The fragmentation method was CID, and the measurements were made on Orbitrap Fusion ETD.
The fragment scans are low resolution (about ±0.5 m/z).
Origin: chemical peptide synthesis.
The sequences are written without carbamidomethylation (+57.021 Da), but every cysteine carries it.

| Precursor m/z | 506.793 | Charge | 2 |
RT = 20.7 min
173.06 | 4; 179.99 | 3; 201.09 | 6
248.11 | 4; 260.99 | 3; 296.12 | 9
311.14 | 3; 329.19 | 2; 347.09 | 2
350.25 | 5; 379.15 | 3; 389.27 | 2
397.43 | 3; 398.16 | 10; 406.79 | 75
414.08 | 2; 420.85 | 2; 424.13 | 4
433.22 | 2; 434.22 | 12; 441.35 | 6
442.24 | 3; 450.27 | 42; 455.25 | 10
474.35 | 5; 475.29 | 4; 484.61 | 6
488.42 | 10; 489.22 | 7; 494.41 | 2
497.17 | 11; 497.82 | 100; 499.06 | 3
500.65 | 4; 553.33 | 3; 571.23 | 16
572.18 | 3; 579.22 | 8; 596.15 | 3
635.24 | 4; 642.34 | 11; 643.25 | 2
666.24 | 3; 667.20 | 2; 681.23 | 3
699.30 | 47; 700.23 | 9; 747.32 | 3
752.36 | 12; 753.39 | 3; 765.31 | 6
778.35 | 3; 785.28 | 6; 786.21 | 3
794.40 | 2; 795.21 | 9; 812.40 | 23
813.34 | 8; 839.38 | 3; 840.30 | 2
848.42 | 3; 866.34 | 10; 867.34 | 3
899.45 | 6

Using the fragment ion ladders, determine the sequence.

Precursor m/z 506.793, charge 2+, neutral mass 1011.571 Da.

We read the y series from the C-terminus, starting from water plus a proton (19.018):
y2 248.11: +229.09 = a gap, perhaps D + N, or K/Q + T
y3 347.09: +98.98 = V
y4 434.22: +87.13 = S
y5 571.23: +137.01 = H
y6 642.34: +71.11 = A
y7 699.30: +56.96 = G
y8 812.40: +113.10 = L/I
y9 899.45: +87.05 = S
From the final y ion to the full peptide (MH+): 113.13 = L/I

b-ion series, N-terminus onward, starting at 1.007 (a proton):
b2 201.09: +200.08 = a gap, perhaps A + E, or L/I + S, or T + V
b? 442.24: +241.15 = a gap, perhaps K/Q + L/I
b? 579.22: +136.98 = H
b? 666.24: +87.02 = S
b? 765.31: +99.07 = V
b? 866.34: +101.03 = T
(MH+ - H2O) less the final b ion: 128.23 = K/Q

Sequence matched: LSLGAHSVTK (theoretical mass 1011.571 Da). These steps cannot tell L from I or K from Q.

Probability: 99%
Explained peaks:
  248.11 y(2)
  347.09 y(3)
  434.22 y(4)
  571.23 y(5)
  642.34 y(6)
  699.30 y(7)
  812.40 y(8)
  406.79 y(8)^2+
  899.45 y(9)
  450.27 y(9)^2+
  201.09 b(2)
  442.24 b(5)
  579.22 b(6)
  666.24 b(7)
  765.31 b(8)
  866.34 b(9)
  329.19 y(3)-18
  553.33 y(5)-18
  681.23 y(7)-18
  794.40 y(8)-18
  296.12 b(3)-18
  424.13 b(5)-18
  747.32 b(8)-18
  848.42 b(9)-18
  173.06 a(2)
  497.82 parent-18^2+
  572.18 y(5) isotope
  643.25 y(6) isotope
  700.23 y(7) isotope
  813.34 y(8) isotope
  867.34 b(9) isotope